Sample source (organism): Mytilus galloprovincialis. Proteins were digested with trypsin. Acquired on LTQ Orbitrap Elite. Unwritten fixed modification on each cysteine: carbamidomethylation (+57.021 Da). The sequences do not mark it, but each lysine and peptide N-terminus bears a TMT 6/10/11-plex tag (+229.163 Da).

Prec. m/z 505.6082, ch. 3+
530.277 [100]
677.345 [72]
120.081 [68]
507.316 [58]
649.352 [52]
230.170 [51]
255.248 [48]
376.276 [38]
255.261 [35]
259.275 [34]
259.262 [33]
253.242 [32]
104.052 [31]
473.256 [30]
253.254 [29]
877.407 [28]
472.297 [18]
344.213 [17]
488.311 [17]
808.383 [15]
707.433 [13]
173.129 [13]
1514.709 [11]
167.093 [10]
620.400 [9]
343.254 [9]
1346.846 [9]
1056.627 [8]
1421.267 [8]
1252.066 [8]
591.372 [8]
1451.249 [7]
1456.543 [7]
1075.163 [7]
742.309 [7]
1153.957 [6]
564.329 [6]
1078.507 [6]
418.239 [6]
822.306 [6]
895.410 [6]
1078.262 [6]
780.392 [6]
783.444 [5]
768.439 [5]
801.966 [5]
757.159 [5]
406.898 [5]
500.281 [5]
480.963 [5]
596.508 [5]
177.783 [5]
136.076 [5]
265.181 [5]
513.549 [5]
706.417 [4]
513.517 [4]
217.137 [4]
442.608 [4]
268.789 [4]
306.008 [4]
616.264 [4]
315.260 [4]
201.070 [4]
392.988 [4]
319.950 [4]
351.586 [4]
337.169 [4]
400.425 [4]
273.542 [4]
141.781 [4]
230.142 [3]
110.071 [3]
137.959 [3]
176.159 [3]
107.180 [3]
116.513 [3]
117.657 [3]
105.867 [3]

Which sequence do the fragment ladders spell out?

Since the precursor at m/z 505.6082 has charge 3+, its neutral mass is 1513.803 Da.

Beginning at water plus a proton (19.018), read the y ions from the C-terminus:
y1 376.276: +357.258 = K(+229.16)
y2 507.316: +131.040 = M
y3 620.400: +113.084 = L/I
y4 707.433: +87.033 = S
MH+ exceeds the last y ion by 807.38, corresponding to residues left unassigned

The b series is read from the N-terminus and starts from a proton (1.007):
b1 344.213: +343.206 = N with the terminal +229.16
b2 473.256: +129.043 = E
b3 530.277: +57.021 = G
b4 677.345: +147.068 = F
b5 808.383: +131.038 = M
b6 895.410: +87.027 = S
Step from the final b ion to the whole peptide (MH+ - H2O): 601.39 = residues left unassigned

Result: NEGFMSLMK, 1513.804 Da (calculated). The steps do not tell L from I, so the letters chosen there are not shown by the ladders.

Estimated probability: 99%
Ions assigned: 376.276 y1 | 507.316 y2 | 620.400 y3 | 707.433 y4 | 344.213 b1 | 473.256 b2 | 530.277 b3 | 677.345 b4 | 808.383 b5 | 895.410 b6 | 877.407 b6-H2O | 649.352 a4 | 780.392 a5 | 104.052 imm. M | 120.081 imm. F | 230.170 tag ion